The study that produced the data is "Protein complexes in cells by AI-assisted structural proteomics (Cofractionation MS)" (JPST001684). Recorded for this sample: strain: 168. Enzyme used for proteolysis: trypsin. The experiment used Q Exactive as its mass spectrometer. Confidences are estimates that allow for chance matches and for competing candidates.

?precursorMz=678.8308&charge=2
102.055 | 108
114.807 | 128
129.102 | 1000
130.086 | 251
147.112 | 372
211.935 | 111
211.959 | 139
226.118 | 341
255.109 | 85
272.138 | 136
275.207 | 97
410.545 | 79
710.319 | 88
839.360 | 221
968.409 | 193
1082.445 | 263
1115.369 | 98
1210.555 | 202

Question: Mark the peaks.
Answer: imm E = 102.055, y1-H2O = 129.102, y1-NH3 = 130.086, y1 = 147.112, b2-NH3 = 255.109, b2 = 272.138, y2 = 275.207, b5 = 710.319, b6 = 839.360, b7 = 968.409, b8 = 1082.445, b9 = 1210.555

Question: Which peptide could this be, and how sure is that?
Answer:
1) DRYFQEENKK (almost certain, 99%)

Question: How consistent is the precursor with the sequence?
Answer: Computed m/z 678.8308, giving +0.1 ppm error.

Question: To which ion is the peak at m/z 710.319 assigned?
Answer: That's b5 at m/z 710.319, in other words the first 5 residues (DRYFQ), charge 1+.

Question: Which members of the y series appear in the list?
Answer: y1 and y2.

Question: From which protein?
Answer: Inosine-5'-monophosphate dehydrogenase (guaB, P21879), residues 403 to 412.